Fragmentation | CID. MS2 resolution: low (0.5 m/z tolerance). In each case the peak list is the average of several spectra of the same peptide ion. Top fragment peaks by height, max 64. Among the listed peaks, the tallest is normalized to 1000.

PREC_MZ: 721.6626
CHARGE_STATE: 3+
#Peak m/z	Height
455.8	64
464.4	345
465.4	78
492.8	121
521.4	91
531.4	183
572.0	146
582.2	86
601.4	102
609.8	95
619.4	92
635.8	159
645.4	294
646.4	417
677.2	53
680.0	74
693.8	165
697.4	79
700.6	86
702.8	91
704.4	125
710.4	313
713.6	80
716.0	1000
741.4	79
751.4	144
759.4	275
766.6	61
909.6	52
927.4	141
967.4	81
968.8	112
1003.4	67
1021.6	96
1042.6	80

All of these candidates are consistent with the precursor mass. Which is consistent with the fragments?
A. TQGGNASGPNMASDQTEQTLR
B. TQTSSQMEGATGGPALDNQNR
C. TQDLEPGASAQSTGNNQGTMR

It's B: TQTSSQMEGATGGPALDNQNR. Counting the matched b and y ions gives 3 for A, 12 for B and 4 for C.

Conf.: 99%
Marked peaks: y4+ 531.4, y5+ 646.4, y8+ 927.4, y8++ 464.4, y9++ 492.8, y10++ 521.4, y11++ 572.0, y13++ 635.8, y14++ 700.6, b10+ 1021.6, b15++ 702.8, y6-H2O+ 741.4, y8-H2O+ 909.6, b10-H2O+ 1003.4, b13-H2O++ 609.8, y6+ or b16++ 759.4, precursor-H2O+++ 716.0